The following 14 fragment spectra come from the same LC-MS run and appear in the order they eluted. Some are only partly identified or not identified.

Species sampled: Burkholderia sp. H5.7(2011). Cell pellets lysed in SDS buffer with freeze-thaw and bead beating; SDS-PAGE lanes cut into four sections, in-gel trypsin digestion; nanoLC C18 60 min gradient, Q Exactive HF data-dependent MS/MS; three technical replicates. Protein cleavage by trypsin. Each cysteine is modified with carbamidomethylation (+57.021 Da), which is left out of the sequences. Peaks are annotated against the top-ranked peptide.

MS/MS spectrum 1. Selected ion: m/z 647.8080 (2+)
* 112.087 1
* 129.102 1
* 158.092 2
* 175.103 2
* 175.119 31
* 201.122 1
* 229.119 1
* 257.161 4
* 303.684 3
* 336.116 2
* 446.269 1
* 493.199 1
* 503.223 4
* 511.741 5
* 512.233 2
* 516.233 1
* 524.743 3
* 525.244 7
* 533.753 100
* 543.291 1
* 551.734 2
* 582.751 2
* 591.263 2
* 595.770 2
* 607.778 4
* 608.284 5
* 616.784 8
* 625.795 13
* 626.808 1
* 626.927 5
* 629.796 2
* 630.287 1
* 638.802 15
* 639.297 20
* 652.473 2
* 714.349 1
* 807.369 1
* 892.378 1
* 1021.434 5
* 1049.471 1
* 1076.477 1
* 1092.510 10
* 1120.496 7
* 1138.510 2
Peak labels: nothing assigned
Candidate: no peptide assigned

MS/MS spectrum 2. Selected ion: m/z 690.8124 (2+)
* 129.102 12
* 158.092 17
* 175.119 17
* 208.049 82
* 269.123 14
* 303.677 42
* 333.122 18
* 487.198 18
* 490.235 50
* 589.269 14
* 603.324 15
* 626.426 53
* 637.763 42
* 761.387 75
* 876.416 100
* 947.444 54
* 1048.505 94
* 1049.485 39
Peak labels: nothing assigned
Candidate: unknown

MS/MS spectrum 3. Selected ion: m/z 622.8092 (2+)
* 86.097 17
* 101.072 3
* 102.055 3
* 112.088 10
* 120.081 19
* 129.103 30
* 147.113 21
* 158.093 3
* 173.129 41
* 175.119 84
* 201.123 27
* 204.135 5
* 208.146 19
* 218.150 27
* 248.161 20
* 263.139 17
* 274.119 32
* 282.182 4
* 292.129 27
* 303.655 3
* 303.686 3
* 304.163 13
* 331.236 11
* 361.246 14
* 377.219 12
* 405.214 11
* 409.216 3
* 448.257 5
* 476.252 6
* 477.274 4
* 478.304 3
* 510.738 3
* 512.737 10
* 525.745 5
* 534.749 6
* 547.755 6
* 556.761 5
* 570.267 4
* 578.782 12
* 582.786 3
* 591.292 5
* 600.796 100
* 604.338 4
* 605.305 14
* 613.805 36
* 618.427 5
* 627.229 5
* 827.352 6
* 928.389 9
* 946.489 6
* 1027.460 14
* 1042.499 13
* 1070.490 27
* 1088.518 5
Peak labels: nothing assigned
Candidate: not identified

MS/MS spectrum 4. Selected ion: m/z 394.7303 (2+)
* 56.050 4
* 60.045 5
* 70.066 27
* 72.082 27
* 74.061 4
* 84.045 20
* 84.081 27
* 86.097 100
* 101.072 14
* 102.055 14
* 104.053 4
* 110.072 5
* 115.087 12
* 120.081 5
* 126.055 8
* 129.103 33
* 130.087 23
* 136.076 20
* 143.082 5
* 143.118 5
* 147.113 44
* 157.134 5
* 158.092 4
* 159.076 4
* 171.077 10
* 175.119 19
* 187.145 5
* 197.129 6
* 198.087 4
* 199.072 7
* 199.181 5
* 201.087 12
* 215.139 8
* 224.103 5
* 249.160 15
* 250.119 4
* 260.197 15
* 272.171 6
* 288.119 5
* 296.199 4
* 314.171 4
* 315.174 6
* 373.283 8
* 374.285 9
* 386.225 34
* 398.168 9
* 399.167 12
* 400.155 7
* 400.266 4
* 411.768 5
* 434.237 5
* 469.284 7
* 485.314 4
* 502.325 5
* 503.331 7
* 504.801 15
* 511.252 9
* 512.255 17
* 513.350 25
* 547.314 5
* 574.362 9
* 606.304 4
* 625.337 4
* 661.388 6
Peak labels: y1 +K = 147.113, y2 +L = 260.197, y3 +L = 373.283, y4 +E = 502.325, y1-H2O = 129.103, y1-NH3 = 130.087, b2-H2O = 198.087, b2-NH3 = 199.072, b4-H2O = 398.168, b5-H2O = 511.252, a1 = 101.072, SAE internal = 288.119, AEL internal = 314.171, imm(S) = 60.045, imm(E-H2O) = 84.045, imm(K-NH3) = 84.081, imm(L/I) = 86.097, imm(E) = 102.055
Candidate: QSAELLK
P(correct): 0.75
Next best: none

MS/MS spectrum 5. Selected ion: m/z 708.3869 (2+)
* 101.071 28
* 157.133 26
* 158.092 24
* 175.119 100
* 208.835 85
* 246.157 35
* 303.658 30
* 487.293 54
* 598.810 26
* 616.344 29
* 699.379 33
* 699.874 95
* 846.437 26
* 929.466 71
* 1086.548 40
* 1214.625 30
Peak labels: y1 +R = 175.119, y2 +A = 246.157, y4 +LQ = 487.293, y5 +E = 616.344, y7 +TE = 846.437, b8 = 929.466, y1-NH3 = 158.092, y9-NH3 = 1086.548, y10-NH3 = 1214.625, a2 = 157.133, p-H2O++ = 699.379, p-NH3++ = 699.874, imm(Q) = 101.071
Candidate: AIQTRTEELQAR
P(correct): 0.90
Next best: none
Stretches of unproven order: A1-R5, T6-E7, L9-Q10

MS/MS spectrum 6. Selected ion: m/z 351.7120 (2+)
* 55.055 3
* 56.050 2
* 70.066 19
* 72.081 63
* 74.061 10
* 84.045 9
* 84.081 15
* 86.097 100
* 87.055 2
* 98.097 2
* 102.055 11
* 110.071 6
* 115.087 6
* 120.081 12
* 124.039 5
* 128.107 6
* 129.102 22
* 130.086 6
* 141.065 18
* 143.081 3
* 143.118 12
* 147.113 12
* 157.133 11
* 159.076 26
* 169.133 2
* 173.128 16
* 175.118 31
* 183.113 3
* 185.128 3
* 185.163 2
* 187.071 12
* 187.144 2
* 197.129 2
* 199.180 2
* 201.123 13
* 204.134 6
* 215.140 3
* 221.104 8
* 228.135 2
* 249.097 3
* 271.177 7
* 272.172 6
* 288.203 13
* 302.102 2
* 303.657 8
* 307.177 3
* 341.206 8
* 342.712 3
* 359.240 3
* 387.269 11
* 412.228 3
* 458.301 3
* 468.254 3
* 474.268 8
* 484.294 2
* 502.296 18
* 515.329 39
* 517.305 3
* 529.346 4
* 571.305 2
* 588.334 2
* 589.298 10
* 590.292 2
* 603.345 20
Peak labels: y1 +K = 147.113, y2 +G = 204.134, y5 +IAN = 502.296, y6 +T = 603.345, b2 +VT = 201.123, y1-H2O = 129.102, y1-NH3 = 130.086, b2-H2O = 183.113, a2 = 173.128, imm(V) = 72.081, imm(T) = 74.061, imm(K-NH3) = 84.081, imm(L/I) = 86.097, imm(N) = 87.055
Candidate: VTIANGK
P(correct): 0.40
Next best: none

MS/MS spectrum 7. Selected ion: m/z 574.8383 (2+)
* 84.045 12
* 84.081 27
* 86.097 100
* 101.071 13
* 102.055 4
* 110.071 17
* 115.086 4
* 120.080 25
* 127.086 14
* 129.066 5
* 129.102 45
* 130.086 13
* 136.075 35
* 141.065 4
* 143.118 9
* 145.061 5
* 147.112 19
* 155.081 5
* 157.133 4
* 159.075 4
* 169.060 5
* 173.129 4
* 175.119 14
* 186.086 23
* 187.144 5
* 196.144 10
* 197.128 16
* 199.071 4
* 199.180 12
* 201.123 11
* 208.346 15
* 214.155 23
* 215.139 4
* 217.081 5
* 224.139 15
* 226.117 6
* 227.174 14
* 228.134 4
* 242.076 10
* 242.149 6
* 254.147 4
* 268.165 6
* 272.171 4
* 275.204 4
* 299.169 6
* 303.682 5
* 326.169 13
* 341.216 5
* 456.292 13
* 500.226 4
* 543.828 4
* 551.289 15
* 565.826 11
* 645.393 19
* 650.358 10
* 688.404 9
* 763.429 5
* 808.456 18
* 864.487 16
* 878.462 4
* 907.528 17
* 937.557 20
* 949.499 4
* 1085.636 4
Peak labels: nothing assigned
Candidate: unidentified

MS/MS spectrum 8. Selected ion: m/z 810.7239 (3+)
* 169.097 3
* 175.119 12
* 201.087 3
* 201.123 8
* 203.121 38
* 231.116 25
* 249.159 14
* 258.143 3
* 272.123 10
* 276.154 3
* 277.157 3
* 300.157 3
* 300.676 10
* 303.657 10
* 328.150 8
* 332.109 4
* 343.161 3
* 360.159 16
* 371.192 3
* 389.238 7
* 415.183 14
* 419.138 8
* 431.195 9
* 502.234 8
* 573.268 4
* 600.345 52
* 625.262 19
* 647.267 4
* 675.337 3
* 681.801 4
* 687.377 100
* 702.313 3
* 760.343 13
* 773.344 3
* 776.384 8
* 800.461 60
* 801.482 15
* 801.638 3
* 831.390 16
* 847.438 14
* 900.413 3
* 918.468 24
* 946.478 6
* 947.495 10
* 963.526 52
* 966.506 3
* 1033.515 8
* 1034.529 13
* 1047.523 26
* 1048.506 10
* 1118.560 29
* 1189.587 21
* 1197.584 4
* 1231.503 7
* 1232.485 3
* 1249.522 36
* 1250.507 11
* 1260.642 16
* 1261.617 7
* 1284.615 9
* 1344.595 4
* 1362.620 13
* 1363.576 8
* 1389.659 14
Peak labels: nothing assigned
Candidate: not identified

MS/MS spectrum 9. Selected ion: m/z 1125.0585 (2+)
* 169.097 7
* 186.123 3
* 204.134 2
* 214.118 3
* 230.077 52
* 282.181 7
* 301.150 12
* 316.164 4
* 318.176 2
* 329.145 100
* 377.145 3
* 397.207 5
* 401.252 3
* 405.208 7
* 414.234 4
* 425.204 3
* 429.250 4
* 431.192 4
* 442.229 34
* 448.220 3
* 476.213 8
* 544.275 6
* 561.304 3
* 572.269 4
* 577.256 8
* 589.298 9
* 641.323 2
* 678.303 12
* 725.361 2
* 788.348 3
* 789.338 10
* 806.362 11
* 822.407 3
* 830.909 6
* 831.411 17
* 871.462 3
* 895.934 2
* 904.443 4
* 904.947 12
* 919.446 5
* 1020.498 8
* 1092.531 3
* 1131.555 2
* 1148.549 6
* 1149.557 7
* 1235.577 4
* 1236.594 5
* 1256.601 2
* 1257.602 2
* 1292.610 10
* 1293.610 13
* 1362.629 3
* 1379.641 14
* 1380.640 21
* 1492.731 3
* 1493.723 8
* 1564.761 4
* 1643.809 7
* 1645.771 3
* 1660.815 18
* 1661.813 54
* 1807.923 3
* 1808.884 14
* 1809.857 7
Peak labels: nothing assigned
Candidate: no reliable match

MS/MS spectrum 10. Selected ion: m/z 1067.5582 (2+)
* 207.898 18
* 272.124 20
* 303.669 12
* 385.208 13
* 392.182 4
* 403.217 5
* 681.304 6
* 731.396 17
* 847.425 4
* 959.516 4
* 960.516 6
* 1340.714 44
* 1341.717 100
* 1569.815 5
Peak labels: nothing assigned
Candidate: unidentified

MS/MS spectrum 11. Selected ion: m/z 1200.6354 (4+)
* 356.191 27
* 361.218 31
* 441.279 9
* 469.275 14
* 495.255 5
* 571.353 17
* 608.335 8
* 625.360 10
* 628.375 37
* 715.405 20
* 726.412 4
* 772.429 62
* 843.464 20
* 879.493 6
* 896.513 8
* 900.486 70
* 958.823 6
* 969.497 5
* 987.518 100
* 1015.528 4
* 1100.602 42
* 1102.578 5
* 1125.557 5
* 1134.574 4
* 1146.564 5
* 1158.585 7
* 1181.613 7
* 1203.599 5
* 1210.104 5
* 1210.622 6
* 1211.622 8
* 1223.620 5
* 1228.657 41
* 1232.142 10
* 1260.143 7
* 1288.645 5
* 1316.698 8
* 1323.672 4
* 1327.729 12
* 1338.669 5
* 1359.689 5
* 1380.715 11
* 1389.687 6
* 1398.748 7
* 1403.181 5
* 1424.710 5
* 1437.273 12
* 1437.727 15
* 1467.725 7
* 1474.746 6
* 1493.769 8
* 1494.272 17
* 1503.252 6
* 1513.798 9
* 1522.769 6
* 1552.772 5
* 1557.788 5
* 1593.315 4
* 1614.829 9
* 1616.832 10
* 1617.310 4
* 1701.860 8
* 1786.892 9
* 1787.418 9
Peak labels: nothing assigned
Candidate: no peptide assigned

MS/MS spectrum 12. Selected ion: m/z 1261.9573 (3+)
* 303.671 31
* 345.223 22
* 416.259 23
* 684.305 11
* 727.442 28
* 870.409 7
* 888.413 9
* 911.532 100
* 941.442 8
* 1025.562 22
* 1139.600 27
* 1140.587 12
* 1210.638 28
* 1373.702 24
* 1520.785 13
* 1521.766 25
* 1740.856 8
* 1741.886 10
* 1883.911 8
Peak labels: nothing assigned
Candidate: unknown

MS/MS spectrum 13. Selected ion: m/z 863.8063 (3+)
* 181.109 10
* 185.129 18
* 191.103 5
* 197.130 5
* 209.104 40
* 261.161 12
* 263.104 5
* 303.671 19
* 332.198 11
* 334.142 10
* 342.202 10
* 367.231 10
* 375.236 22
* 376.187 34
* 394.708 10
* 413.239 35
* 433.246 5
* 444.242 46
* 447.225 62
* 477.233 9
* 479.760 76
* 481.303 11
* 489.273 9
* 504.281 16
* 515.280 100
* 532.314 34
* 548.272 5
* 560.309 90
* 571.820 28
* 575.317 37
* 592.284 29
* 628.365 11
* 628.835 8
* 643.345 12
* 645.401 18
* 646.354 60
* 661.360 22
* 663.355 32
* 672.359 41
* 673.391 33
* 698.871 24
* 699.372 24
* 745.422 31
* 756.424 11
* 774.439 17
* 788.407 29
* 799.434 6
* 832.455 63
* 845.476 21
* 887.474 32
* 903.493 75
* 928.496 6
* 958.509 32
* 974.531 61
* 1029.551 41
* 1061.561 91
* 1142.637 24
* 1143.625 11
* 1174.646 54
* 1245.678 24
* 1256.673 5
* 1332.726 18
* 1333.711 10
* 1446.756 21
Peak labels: nothing assigned
Candidate: no peptide assigned

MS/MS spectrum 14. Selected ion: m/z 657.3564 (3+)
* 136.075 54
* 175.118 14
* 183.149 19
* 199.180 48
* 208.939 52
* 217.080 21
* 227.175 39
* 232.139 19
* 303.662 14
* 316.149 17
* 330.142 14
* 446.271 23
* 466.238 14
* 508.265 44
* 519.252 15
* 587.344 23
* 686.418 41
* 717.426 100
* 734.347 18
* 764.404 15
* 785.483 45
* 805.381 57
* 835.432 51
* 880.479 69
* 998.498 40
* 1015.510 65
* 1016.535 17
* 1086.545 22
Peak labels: nothing assigned
Candidate: no confident match